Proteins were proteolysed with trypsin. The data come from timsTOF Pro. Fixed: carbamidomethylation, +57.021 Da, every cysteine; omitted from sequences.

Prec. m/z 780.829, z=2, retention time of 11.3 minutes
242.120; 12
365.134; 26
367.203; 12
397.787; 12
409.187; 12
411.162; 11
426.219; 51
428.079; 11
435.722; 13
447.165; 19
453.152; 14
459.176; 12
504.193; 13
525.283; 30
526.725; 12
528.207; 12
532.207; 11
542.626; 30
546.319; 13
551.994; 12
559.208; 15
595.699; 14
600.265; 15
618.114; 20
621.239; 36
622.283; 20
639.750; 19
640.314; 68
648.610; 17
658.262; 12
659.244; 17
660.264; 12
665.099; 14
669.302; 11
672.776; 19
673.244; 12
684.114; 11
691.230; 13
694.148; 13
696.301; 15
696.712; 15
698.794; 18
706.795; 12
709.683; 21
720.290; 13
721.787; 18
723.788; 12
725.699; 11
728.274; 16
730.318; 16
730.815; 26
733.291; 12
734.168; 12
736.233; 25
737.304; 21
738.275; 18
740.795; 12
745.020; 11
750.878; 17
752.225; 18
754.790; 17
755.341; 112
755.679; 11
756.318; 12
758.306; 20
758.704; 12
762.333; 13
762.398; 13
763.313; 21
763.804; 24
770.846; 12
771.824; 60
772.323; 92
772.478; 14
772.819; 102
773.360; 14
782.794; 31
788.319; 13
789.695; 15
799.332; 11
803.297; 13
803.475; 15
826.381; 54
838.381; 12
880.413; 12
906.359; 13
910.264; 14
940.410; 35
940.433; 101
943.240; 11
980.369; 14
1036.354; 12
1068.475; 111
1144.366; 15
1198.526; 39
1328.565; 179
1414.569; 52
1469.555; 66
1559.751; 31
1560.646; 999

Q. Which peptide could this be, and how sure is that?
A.
* TMMEQNADDVHNR (99%)

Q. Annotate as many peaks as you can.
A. 409.187: y3-NH3+ | 426.219: y3+ | 525.283: y4+ | 621.239: b5+ | 640.314: y5+ | 721.787: y12-NH3++ | 730.318: y12++ | 730.815: y12++ isotope | 755.341: y6+ | 771.824: p-H2O++ | 772.323: p-NH3++ | 772.819: p-NH3++ isotope | 788.319: b7-H2O+ | 826.381: y7+ | 940.433: y8+ | 1036.354: b9+ | 1068.475: y9+ | 1328.565: y11+ | 1560.646: p+

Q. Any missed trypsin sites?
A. No.

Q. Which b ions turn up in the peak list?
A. b5 and b9.